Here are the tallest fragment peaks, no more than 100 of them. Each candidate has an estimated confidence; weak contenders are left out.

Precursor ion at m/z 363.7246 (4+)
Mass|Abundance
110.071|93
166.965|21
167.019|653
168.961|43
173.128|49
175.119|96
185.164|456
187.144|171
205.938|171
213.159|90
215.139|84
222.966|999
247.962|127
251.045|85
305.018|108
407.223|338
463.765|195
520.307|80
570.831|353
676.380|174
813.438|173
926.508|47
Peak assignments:
175.119 y1+
676.380 y5+
813.438 y6+
407.223 y6++
463.765 y7++
520.307 y8++
570.831 y9++
213.159 b2+
185.164 a2+
187.144 int. TL-CO
215.139 int. TL
110.071 H immonium
Best hit: VLVTLLHEMIKR [high]
Elemental formula: C66H118N18O16S; Intensity explained: 50%; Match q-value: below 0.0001; Protein's organism: Pseudomonas putida; Observed mass: 1450.869 Da; Order taken from the database: V1-L2, E8-K11

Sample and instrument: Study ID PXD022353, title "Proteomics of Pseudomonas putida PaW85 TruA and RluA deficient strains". Organism(s): Pseudomonas putida KT2440. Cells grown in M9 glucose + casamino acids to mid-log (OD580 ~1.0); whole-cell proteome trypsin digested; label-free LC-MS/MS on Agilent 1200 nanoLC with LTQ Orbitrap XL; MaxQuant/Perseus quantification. Sample conditions: strain: PaW85 (KT2440 isogenic); material: whole cells; genotype: rluA deletion; medium: M9 glucose + casamino acids; time: mid-log phase. Proteins were subjected to digestion with trypsin. Mass spectrometer used: LTQ Orbitrap XL.